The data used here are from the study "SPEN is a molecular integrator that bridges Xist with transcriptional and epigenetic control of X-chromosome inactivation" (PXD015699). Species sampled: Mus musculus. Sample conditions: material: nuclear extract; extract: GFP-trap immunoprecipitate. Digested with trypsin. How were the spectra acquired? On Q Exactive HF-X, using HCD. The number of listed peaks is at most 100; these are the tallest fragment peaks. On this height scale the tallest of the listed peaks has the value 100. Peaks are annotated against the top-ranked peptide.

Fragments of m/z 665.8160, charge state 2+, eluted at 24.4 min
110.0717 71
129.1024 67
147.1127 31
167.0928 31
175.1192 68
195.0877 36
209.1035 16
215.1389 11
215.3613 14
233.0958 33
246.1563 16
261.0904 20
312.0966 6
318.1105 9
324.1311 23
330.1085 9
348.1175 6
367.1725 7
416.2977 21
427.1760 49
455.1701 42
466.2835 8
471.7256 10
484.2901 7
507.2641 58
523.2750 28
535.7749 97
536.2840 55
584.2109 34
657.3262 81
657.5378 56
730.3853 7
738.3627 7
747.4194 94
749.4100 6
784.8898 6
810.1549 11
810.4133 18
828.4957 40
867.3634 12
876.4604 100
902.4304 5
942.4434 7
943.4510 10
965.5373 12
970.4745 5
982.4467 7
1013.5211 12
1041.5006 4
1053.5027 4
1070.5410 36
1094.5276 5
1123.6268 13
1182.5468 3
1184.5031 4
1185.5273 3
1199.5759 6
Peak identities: y(1) +K at 147.1127, y(3) +RL at 416.2977, y(6) +AME at 747.4194, y(7) +E at 876.4604, y(8) +H at 1013.5211, y(8)++ at 507.2641, y(9) +G at 1070.5410, y(9)++ at 535.7749, y(10) +E at 1199.5759, b(2) +ME at 261.0904, b(3) +G at 318.1105, b(4) +H at 455.1701, b(5) +E at 584.2109, y(1)-H2O at 129.1024, y(6)-NH3 at 730.3853, y(9)-NH3 at 1053.5027, y(10)-NH3 at 1182.5468, a(2) at 233.0958, a(4) at 427.1760, internal-GH-CO at 167.0928, internal-GH at 195.0877, internal-EGH at 324.1311, imm. H at 110.0717
Suggested sequence: MEGHEAMERLK (confidence 99%)
Formula: C54H91N17O18S2
Theoretical neutral mass: 1329.6169 Da
Neutral mass: 1329.617 Da
Stretches of unproven order: A6-E8, R9-L10